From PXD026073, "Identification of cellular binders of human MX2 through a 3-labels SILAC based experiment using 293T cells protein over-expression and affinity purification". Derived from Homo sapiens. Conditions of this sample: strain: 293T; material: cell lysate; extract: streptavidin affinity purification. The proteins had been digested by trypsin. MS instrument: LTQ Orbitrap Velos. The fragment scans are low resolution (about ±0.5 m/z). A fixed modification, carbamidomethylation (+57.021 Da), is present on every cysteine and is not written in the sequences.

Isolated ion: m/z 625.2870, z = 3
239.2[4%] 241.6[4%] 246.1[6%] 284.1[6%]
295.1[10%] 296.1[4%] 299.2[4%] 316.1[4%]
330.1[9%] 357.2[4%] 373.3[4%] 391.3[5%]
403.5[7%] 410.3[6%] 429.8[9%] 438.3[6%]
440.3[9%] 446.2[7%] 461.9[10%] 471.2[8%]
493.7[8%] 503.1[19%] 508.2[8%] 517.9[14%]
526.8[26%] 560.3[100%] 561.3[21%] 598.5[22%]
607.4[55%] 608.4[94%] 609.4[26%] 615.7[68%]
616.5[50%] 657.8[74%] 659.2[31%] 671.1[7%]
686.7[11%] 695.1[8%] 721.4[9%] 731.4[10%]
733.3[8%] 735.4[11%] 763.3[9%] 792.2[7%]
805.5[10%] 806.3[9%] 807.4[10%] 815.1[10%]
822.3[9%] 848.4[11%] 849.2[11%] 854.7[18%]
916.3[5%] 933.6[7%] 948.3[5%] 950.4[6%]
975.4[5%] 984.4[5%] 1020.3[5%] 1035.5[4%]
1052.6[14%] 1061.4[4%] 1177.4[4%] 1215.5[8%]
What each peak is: no assignments
Possible sequences: none found
Observed mass: 1872.839 Da